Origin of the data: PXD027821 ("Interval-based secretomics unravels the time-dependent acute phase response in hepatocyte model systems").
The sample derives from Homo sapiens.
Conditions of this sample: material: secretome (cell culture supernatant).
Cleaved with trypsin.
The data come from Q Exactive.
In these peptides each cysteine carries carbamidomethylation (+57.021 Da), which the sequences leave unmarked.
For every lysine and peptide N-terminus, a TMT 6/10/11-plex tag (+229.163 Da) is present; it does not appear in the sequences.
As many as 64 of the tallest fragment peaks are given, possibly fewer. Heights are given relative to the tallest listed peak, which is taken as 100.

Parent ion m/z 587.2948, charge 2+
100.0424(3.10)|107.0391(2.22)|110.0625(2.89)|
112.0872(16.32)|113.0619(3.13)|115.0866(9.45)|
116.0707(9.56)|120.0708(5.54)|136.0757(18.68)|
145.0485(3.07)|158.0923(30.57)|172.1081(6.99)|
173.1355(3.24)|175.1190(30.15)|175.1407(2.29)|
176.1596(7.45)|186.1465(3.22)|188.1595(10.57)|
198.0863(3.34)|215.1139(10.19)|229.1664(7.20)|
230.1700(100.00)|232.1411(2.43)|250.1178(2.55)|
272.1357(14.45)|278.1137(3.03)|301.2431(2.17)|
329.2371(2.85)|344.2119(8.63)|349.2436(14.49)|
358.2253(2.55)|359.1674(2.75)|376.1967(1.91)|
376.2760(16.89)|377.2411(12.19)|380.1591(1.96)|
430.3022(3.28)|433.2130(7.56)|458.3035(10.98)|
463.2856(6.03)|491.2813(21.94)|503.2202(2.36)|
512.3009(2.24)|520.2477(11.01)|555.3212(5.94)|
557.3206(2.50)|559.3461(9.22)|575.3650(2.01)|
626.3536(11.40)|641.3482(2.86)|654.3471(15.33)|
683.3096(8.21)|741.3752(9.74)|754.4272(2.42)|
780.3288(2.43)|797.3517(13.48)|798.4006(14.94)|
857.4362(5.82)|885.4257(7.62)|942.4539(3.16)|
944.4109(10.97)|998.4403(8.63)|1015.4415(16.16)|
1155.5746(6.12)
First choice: FNYSGSGGR (confidence 99%)
Modified residues: only the fixed ones
Error: -2.3 ppm
Explained intensity: 67%
Cleavages seen: 8 of 8
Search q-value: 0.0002
Organism: Homo sapiens
Neutral mass: 1172.575 Da
Order taken from the database: none
Interpreted peaks: 112.0872 [R-NH3 immonium] | 136.0757 [Y immonium] | 158.0923 [y1-NH3] | 175.1190 [y1] | 215.1139 [y2-NH3] | 230.1700 [whole tag] | 232.1411 [y2] | 250.1178 [internal-NY-CO] | 272.1357 [y3-NH3] | 278.1137 [internal-NY] | 349.2436 [a1] | 359.1674 [y4-NH3] | 376.1967 [y4] | 377.2411 [b1] | 433.2130 [y5] | 463.2856 [a2] | 491.2813 [b2] | 503.2202 [y6-NH3] | 520.2477 [y6] | 626.3536 [a3] | 654.3471 [b3] | 683.3096 [y7] | 741.3752 [b4] | 780.3288 [y8-NH3] | 797.3517 [y8] | 798.4006 [b5] | 857.4362 [a6] | 885.4257 [b6] | 942.4539 [b7]